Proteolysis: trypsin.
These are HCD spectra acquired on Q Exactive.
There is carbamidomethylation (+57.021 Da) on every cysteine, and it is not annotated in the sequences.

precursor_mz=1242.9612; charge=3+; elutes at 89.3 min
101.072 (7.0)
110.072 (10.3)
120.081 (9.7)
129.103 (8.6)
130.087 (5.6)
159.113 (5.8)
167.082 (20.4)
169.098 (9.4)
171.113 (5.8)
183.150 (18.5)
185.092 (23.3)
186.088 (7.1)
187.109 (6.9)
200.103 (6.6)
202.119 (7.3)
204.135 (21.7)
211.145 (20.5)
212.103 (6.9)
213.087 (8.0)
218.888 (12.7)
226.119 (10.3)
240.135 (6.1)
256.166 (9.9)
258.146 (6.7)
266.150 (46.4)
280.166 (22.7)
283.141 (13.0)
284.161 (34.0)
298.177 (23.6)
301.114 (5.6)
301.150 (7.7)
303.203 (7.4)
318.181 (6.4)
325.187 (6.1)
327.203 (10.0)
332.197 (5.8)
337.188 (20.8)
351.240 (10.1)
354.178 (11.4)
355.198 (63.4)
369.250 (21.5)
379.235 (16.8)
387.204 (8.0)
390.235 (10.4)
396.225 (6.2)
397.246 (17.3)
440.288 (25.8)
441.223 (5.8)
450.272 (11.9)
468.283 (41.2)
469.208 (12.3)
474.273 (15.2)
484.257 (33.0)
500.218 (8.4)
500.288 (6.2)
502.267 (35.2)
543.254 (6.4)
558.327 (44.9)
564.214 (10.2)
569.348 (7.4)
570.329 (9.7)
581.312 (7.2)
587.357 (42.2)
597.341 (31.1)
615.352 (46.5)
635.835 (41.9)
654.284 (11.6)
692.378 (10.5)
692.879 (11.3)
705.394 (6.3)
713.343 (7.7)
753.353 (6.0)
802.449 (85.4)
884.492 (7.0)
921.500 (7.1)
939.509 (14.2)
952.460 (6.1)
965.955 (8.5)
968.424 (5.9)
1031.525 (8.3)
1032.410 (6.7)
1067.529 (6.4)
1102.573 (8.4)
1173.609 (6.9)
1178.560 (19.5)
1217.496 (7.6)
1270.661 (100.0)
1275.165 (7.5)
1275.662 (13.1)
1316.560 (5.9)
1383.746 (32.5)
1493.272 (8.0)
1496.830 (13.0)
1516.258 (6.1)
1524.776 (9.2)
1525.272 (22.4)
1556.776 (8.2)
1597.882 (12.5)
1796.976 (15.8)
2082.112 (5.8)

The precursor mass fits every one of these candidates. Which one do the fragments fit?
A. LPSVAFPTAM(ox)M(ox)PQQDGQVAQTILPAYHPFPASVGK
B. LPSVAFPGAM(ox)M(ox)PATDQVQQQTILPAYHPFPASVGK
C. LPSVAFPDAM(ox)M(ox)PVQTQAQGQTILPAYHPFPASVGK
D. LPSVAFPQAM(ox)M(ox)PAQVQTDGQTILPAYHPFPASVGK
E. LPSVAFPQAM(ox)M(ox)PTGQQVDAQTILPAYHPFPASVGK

Answer A: LPSVAFPTAM(ox)M(ox)PQQDGQVAQTILPAYHPFPASVGK.

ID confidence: 0.99
Fragment matches: immonium Q 101.072, immonium H 110.072, immonium F 120.081, y1-H2O 129.103, y1-NH3 130.087, int PS-H2O 167.082, int PA 169.098, int VA 171.113, a2 183.150, int PS 185.092, int GQ 186.088, y2-NH3 187.109, int AQ 200.103, y2 204.135, b2 211.145, int PQ 226.119, int SVA-H2O 240.135, int SVA 258.146, int PSV-H2O 266.150, b3-H2O 280.166, int AQT-H2O 283.141, int PSV 284.161, b3 298.177, int QDG 301.114, int AQT 301.150, y3 303.203, int VAF 318.181, int PQQ 354.178, int PSVA 355.198, a4 369.250, b4-H2O 379.235, y4 390.235, b4 397.246, a5 440.288, b5-H2O 450.272, b5 468.283, int PQQD 469.208, int PSVAF 502.267, y6 558.327, int PTAM(ox)M(ox) 564.214, a6 587.357, b6-H2O 597.341, b6 615.352, y12²⁺ 635.835, int PQQDGQ 654.284, y13²⁺ 692.378, y13²⁺ isotope 692.879, y7 705.394, int PAYHPF 713.343, y8 802.449, b9 884.492, y9-H2O 921.500, y9 939.509, b10 1031.525, y10 1102.573, y11 1173.609, b11 1178.560, y12 1270.661, y24²⁺ 1275.165, y24²⁺ isotope 1275.662, y13 1383.746, y14 1496.830, y29-CH4SO²⁺ 1524.776, y29-CH4SO²⁺ isotope 1525.272, y29²⁺ 1556.776, y15 1597.882, y17 1796.976